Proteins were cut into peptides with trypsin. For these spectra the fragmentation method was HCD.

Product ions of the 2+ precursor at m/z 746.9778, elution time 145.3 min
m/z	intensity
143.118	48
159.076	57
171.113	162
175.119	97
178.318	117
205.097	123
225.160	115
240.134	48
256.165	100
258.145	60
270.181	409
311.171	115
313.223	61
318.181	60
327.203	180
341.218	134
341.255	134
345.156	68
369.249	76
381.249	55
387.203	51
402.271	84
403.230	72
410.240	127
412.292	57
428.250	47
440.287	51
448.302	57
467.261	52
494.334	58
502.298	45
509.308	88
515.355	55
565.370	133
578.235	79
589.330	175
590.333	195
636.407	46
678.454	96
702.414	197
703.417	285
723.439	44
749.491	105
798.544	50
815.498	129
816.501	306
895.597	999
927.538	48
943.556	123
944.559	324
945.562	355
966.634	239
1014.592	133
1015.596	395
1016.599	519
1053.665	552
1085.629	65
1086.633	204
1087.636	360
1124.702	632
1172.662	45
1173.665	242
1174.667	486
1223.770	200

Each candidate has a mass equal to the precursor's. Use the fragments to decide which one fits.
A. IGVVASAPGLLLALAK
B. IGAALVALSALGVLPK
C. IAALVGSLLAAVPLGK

IGVVASAPGLLLALAK, labeled A.

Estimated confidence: very high
Peak labels: 895.60: y9; 1124.70: y12; 1053.67: y11; 270.18: b3; 966.63: y10; 1223.77: y13; 327.20: int. GVVA; 171.11: b2; 341.26: a4; 565.37: int. PGLLLA; 256.17: int. GVV; 509.31: b6-H2O; 402.27: y4; 369.25: b4; 313.22: y3-H2O; 258.15: int. VAS; 494.33: int. PGLLL; 412.29: a5; 448.30: y9^2; 515.36: y5; 381.25: int. PGLL; 440.29: b5; 798.54: y8; 143.12: a2; 240.13: int. VAS-H2O
Further peaks fit a co-eluting peptide: FGLSAAQLLSVVER, charge 2, m/z 745.42; its peaks: 175.12: y1; 205.10: b2; 318.18: b3; 403.23: y3; 502.30: y4; 589.33: y5; 702.41: y6; 815.50: y7; 943.56: y8; 1014.59: y9; 1085.63: y10; 1172.66: y11